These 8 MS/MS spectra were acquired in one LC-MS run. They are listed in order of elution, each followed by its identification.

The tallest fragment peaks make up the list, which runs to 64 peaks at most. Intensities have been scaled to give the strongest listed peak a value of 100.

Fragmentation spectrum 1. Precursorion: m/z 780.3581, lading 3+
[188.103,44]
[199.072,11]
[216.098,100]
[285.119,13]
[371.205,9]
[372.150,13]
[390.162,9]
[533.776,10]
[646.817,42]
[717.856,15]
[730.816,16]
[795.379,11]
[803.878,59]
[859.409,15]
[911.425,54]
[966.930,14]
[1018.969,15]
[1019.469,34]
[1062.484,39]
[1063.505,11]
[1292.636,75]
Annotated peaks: 188.103 is a2 | 199.072 is b2-NH3 | 216.098 is b2 | 285.119 is b3-H2O | 371.205 is y3 | 372.150 is b4-H2O | 390.162 is b4 | 533.776 is y8++ | 646.817 is y10++ | 717.856 is y12++ | 795.379 is y14-NH3++ | 803.878 is y14++ | 859.409 is y15-NH3++ | 911.425 is y16++ | 966.930 is y17-NH3++ | 1018.969 is y18++ | 1019.469 is y18++ isotope | 1062.484 is y19++ | 1292.636 is y10
Candidates:
1. NTSSQSQGDAAPESTK(+114.04)HQHSK (85%)
2. other (15%)

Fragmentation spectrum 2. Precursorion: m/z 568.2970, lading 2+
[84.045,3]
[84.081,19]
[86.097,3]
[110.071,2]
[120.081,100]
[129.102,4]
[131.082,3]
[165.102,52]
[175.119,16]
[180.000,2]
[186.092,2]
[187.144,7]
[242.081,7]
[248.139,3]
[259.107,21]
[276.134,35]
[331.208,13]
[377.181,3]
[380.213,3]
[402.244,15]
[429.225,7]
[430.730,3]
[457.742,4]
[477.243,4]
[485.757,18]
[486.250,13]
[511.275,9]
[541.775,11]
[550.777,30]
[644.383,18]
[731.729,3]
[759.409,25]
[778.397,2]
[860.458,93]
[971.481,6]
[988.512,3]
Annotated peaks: 84.045 is imm. Q-NH3 | 120.081 is imm. F | 175.119 is y1 | 248.139 is a2 | 259.107 is b2-NH3 | 276.134 is b2 | 331.208 is y3 | 377.181 is b3 | 380.213 is y6++ | 402.244 is y4 | 430.730 is y7++ | 485.757 is y8-H2O++ | 486.250 is y8-NH3++ | 644.383 is y5 | 759.409 is y6 | 860.458 is y7 | 971.481 is y8-NH3 | 988.512 is y8
Candidates:
1. FQTDK(+114.04)AGVR (99%)

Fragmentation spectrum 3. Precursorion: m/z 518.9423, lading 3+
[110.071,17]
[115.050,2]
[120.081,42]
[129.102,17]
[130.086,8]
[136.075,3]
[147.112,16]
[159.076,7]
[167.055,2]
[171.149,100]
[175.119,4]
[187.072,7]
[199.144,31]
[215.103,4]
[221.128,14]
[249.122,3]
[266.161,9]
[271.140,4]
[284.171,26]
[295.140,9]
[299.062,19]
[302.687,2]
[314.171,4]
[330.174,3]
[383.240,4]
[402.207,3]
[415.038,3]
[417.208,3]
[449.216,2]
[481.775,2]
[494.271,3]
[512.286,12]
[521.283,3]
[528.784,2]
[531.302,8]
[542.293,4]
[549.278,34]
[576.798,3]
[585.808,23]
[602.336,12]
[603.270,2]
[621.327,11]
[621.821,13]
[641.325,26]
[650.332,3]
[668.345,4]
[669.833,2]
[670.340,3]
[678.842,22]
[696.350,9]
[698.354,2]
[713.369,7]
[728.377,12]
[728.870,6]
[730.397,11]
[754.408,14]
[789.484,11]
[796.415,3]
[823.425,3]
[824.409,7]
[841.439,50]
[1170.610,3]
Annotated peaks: 110.071 is imm. H | 129.102 is y1-H2O | 130.086 is y1-NH3 | 147.112 is y1 | 159.076 is internal AS | 171.149 is a2 | 187.072 is internal DA | 199.144 is b2 | 215.103 is internal VD | 266.161 is y2-H2O | 284.171 is y2 | 314.171 is b3 | 330.174 is internal SK(+114.04) | 383.240 is y3 | 417.208 is internal SK(+114.04)S | 494.271 is y4-H2O | 512.286 is y4 | 542.293 is y8++ | 576.798 is y9-H2O++ | 585.808 is y9++ | 621.327 is y10++ | 641.325 is y5 | 669.833 is y11-H2O++ | 670.340 is y11-H2O++ isotope | 678.842 is y11++ | 696.350 is b12-NH3++ | 728.377 is y12++ | 754.408 is y6 | 823.425 is y7-H2O | 824.409 is y7-NH3 | 841.439 is y7 | 1170.610 is y9
Candidates:
1. VVDASK(+114.04)SIEEVHK (99%)

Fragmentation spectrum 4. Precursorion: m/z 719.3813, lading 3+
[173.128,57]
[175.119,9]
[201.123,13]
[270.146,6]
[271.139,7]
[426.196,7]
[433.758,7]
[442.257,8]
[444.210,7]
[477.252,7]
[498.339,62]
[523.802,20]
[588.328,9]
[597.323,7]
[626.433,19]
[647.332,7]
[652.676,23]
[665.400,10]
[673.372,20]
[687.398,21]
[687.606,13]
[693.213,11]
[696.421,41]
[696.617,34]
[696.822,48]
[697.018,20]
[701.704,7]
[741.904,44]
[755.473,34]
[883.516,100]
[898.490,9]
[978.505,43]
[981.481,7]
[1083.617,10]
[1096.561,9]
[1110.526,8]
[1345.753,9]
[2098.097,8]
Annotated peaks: 173.128 is a2 | 175.119 is y1 | 201.123 is b2 | 426.196 is b7-NH3++ | 433.758 is y7-NH3++ | 498.339 is y4 | 523.802 is y8++ | 588.328 is y9++ | 626.433 is y5 | 652.676 is y15+++ | 673.372 is y11++ | 741.904 is y12++ | 755.473 is y6 | 898.490 is y14++ | 978.505 is y15++ | 981.481 is b8 | 1110.526 is b9 | 1345.753 is y11
Candidates:
1. SLC(+57.02)AK(+114.04)HGIEYQEKPLLR (99%)

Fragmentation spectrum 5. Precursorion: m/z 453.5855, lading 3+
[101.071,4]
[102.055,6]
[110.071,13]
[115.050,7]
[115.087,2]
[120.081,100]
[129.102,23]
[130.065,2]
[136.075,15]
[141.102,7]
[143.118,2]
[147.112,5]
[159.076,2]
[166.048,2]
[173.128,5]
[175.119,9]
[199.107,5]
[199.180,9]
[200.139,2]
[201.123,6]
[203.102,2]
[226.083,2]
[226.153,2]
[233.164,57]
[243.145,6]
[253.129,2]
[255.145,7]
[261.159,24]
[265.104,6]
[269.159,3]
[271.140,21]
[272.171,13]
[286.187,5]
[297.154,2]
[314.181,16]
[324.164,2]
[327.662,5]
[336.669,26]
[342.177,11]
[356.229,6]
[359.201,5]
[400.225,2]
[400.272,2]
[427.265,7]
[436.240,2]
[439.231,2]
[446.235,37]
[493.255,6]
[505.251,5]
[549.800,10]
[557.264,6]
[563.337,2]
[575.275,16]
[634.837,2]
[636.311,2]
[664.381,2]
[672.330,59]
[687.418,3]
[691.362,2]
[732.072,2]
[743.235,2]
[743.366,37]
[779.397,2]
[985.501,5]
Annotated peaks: 102.055 is imm. E | 120.081 is imm. F | 175.119 is y1 | 233.164 is a2 | 243.145 is b2-H2O | 255.145 is y2-NH3 | 261.159 is b2 | 272.171 is y2 | 286.187 is internal K(+114.04)A-CO | 314.181 is internal K(+114.04)A | 327.662 is y6-H2O++ | 336.669 is y6++ | 342.177 is y3-NH3 | 356.229 is b3-H2O | 359.201 is y3 | 427.265 is internal IK(+114.04)A | 446.235 is y4 | 493.255 is y8++ | 549.800 is y9++ | 557.264 is y5-H2O | 575.275 is y5 | 672.330 is y6 | 687.418 is b5 | 743.366 is y7 | 985.501 is y8
Candidates:
1. FLIK(+114.04)APESSPR (99%)

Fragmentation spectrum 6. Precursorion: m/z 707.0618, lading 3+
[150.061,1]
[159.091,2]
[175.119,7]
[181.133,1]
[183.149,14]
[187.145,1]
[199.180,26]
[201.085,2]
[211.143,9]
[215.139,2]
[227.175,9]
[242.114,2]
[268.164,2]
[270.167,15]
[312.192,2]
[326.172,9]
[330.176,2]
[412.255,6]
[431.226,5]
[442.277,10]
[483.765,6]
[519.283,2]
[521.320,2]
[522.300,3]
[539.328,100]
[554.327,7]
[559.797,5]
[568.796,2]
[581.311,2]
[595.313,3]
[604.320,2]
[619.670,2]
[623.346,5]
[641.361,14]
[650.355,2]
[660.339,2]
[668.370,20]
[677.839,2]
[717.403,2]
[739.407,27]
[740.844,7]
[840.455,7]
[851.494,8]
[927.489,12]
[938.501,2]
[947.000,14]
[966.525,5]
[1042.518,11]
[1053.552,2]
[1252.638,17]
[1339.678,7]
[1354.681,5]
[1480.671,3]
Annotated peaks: 175.119 is y1 | 183.149 is internal LP-CO | 187.145 is internal LT-CO | 199.180 is a2 | 201.085 is internal AE | 211.143 is internal LP | 215.139 is internal LT | 227.175 is b2 | 268.164 is internal PAV | 270.167 is y5++ | 312.192 is internal PLT | 326.172 is y6-NH3++ | 330.176 is internal K(+114.04)S | 431.226 is internal TK(+114.04)S | 442.277 is y4 | 522.300 is y5-NH3 | 539.328 is y5 | 554.327 is internal PLTK(+114.04) | 641.361 is internal PLTK(+114.04)S | 650.355 is y6-H2O | 668.370 is y6 | 717.403 is b13-H2O++ | 739.407 is y7 | 840.455 is y8 | 927.489 is y9 | 938.501 is y17-NH3++ | 947.000 is y17++ | 1042.518 is y10 | 1252.638 is y12 | 1339.678 is y13
Candidates:
1. LLPLTK(+114.04)SPLDSTAEPPAVR (99%)

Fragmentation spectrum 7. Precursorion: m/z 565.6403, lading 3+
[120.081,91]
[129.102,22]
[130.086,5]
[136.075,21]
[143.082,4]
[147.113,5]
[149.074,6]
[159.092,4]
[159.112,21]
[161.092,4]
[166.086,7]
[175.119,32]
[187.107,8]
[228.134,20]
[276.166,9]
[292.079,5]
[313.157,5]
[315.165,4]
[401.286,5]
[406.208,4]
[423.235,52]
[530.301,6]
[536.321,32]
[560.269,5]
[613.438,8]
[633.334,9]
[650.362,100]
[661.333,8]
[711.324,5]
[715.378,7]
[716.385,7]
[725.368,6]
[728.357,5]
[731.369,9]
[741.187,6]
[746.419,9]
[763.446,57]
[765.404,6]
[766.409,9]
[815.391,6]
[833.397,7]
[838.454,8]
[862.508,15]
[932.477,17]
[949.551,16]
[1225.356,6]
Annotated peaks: 120.081 is imm. F | 159.112 is internal SV-CO | 161.092 is a2 | 175.119 is y1 | 187.107 is internal SV | 228.134 is internal LN | 276.166 is y2 | 406.208 is y3-NH3 | 423.235 is y3 | 536.321 is y4 | 560.269 is b4 | 633.334 is y5-NH3 | 650.362 is y5 | 728.357 is b6-H2O | 746.419 is y6-NH3 | 763.446 is y6 | 815.391 is b7-H2O | 833.397 is b7 | 862.508 is y7 | 932.477 is b8 | 949.551 is y8
Candidates:
1. STK(+114.04)ESVSVLNLFTR (99%)

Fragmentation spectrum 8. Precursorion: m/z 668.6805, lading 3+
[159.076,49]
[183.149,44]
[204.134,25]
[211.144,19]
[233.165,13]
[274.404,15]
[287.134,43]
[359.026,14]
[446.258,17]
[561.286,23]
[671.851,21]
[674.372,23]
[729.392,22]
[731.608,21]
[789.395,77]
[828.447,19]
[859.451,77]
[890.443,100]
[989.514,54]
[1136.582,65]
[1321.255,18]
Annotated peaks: 159.076 is b2 | 183.149 is internal PI-CO | 204.134 is y2 | 211.144 is internal PI | 287.134 is b3 | 446.258 is y4 | 561.286 is y5 | 674.372 is y6 | 729.392 is internal PIEK(+114.04)F | 789.395 is y7 | 859.451 is y14++ | 890.443 is y8 | 989.514 is y9 | 1136.582 is y10
Candidates:
1. SAQPIEK(+114.04)FVTDIDELGK (99%)

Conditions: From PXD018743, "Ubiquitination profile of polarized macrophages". This one is from Mus musculus. Sample details: material: macrophages; treatment: vehicle (PBS); extract: K-ε-GG ubiquitin remnant peptide enrichment. Enzyme: trypsin. Spectra were acquired by HCD fragmentation; the instrument was Q Exactive.